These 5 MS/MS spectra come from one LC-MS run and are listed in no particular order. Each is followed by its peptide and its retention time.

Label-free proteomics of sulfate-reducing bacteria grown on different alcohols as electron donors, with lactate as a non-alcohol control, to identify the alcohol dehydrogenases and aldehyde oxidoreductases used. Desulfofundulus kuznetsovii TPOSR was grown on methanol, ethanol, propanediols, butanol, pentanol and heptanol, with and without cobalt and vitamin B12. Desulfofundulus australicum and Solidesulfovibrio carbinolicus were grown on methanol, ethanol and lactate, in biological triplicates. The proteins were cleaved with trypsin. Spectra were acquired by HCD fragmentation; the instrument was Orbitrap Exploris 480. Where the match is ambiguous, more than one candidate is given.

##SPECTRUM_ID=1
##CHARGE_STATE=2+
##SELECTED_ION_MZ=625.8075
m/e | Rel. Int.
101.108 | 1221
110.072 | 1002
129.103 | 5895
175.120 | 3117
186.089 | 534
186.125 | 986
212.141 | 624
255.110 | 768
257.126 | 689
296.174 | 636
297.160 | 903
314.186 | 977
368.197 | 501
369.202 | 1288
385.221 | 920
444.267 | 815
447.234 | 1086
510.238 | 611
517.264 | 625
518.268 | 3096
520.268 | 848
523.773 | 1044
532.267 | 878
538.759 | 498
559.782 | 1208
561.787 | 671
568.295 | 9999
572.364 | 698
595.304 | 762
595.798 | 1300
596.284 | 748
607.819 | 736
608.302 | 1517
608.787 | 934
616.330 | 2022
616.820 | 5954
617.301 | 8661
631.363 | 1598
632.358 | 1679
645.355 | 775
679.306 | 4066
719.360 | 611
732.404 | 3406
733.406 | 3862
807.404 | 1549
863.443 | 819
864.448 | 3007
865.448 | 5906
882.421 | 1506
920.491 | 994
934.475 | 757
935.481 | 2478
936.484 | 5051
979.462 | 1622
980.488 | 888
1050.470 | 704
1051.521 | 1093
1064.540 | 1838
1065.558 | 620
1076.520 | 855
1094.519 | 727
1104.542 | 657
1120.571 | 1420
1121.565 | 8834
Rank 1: DRNGYIYHGR (confident, 99%)
Interpreted peaks: [(175.120, "y1 +R"), (369.202, "y3 +HG"), (532.267, "y4 +Y"), (645.355, "y5 +I"), (865.448, "y7 +GY"), (979.462, "y8 +N"), (568.295, "y9++ +R"), (719.360, "b6"), (882.421, "b7 +Y"), (510.238, "b8++ +H"), (1076.520, "b9 +G"), (538.759, "b9++"), (559.782, "y9-NH3++"), (255.110, "b2-NH3"), (617.301, "precursor-NH3++"), (110.072, "Imm-H")]
RT: 8.5 min

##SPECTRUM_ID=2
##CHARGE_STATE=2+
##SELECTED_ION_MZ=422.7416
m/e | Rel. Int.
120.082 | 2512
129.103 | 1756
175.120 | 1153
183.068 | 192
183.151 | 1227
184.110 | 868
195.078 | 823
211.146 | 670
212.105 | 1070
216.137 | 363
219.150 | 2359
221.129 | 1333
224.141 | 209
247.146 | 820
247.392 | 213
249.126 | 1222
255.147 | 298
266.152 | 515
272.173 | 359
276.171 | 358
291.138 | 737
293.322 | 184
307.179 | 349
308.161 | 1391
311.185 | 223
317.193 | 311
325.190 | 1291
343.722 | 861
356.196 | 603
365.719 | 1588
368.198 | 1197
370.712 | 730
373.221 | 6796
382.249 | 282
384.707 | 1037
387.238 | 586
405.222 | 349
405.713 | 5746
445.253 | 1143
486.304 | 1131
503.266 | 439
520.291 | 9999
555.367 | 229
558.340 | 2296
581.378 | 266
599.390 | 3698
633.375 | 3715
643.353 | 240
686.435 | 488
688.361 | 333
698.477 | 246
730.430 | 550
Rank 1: NPLFPTR (confident, 99%)
Interpreted peaks: [(175.120, "y1 +R"), (276.171, "y2 +T"), (373.221, "y3 +P"), (520.291, "y4 +F"), (633.375, "y5 +L"), (317.193, "y5++"), (730.430, "y6 +P"), (365.719, "y6++"), (212.105, "b2 +NP"), (325.190, "b3 +L"), (356.196, "y3-NH3"), (503.266, "y4-NH3"), (195.078, "b2-NH3"), (307.179, "b3-H2O"), (308.161, "b3-NH3"), (184.110, "a2"), (183.151, "PL-CO internal"), (211.146, "PL internal"), (120.082, "Imm-F")]
RT: 29.1 min

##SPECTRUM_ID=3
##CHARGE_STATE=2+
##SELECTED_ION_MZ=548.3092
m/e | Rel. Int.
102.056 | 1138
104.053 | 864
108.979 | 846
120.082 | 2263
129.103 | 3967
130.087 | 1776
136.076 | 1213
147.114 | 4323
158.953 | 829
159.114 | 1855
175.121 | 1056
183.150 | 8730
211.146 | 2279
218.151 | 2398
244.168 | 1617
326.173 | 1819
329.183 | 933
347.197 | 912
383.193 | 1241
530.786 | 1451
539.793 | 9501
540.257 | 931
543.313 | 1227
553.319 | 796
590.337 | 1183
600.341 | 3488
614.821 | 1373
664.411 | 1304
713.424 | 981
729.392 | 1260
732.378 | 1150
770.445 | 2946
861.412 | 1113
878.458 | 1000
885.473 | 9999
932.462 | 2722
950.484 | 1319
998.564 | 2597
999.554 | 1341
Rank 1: PIDGLGPVEAK (confident, 99%)
Interpreted peaks: [(147.114, "y1 +K"), (218.151, "y2 +A"), (347.197, "y3 +E"), (543.313, "y5 +PV"), (600.341, "y6 +G"), (713.424, "y7 +L"), (770.445, "y8 +G"), (885.473, "y9 +D"), (998.564, "y10 +I"), (211.146, "b2 +PI"), (326.173, "b3 +D"), (383.193, "b4 +G"), (878.458, "b9"), (129.103, "y1-H2O"), (130.087, "y1-NH3"), (329.183, "y3-H2O"), (183.150, "a2"), (539.793, "precursor-NH3++"), (102.056, "Imm-E")]
RT: 20.7 min

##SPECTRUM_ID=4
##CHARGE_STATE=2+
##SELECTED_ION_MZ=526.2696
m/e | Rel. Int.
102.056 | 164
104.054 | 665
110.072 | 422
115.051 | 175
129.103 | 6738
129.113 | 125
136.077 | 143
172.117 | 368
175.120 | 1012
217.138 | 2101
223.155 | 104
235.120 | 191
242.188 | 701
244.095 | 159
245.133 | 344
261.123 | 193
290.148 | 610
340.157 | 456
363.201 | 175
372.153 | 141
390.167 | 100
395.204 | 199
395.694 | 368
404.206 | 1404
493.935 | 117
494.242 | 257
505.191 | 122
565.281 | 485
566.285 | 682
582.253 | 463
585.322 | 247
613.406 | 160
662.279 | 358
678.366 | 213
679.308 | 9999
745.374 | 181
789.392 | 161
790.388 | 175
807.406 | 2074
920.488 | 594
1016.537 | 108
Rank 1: MLKPYEDR (confident, 99%)
Interpreted peaks: [(175.120, "y1 +R"), (290.148, "y2 +D"), (582.253, "y4 +YE"), (679.308, "y5 +P"), (340.157, "y5++"), (807.406, "y6 +K"), (404.206, "y6++"), (920.488, "y7 +L"), (245.133, "b2 +ML"), (662.279, "y5-NH3"), (789.392, "y6-H2O"), (395.204, "y6-H2O++"), (395.694, "y6-NH3++"), (217.138, "a2"), (242.188, "LK internal"), (261.123, "PY internal"), (390.167, "PYE internal"), (102.056, "Imm-E"), (104.054, "Imm-M"), (129.113, "Imm-R"), (136.077, "Imm-Y")]
RT: 11.9 min

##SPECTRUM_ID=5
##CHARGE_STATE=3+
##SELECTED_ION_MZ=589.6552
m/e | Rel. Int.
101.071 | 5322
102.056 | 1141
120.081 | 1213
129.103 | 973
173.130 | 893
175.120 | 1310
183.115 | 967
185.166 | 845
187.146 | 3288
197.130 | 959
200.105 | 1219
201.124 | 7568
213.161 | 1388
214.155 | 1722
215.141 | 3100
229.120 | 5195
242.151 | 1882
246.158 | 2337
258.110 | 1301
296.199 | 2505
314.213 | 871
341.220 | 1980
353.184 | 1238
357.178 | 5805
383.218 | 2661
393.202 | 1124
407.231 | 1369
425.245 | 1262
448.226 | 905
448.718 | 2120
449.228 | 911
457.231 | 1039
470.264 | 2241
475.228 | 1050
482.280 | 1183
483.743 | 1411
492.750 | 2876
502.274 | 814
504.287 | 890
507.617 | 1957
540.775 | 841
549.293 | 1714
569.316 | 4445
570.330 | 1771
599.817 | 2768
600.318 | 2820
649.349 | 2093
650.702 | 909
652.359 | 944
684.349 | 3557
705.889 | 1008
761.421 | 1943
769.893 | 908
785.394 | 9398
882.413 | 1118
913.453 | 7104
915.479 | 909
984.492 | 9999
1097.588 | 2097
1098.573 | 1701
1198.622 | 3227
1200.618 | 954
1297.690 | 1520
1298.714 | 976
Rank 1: VEQLVTLAQTDSVHAR (confident, 99%)
Interpreted peaks: [(175.120, "y1 +R"), (246.158, "y2 +A"), (383.218, "y3 +H"), (482.280, "y4 +V"), (569.316, "y5 +S"), (684.349, "y6 +D"), (785.394, "y7 +T"), (393.202, "y7++"), (913.453, "y8 +Q"), (457.231, "y8++"), (984.492, "y9 +A"), (492.750, "y9++"), (1097.588, "y10 +L"), (549.293, "y10++"), (599.817, "y11++ +T"), (1297.690, "y12 +V"), (649.349, "y12++"), (705.889, "y13++ +L"), (229.120, "b2 +VE"), (357.178, "b3 +Q"), (470.264, "b4 +L"), (1198.622, "b11"), (448.226, "y8-H2O++"), (448.718, "y8-NH3++"), (483.743, "y9-H2O++"), (540.775, "y10-NH3++"), (761.421, "y14-NH3++"), (201.124, "a2"), (185.166, "LV-CO internal"), (187.146, "TL-CO internal"), (197.130, "TL-H2O internal"), (200.105, "AQ internal"), (213.161, "LV internal"), (214.155, "QL-CO internal"), (215.141, "TL internal"), (242.151, "QL internal"), (258.110, "EQ internal"), (341.220, "QLV internal"), (101.071, "Imm-Q"), (102.056, "Imm-E"), (600.318, "y11++ M+1")]
RT: 35.7 min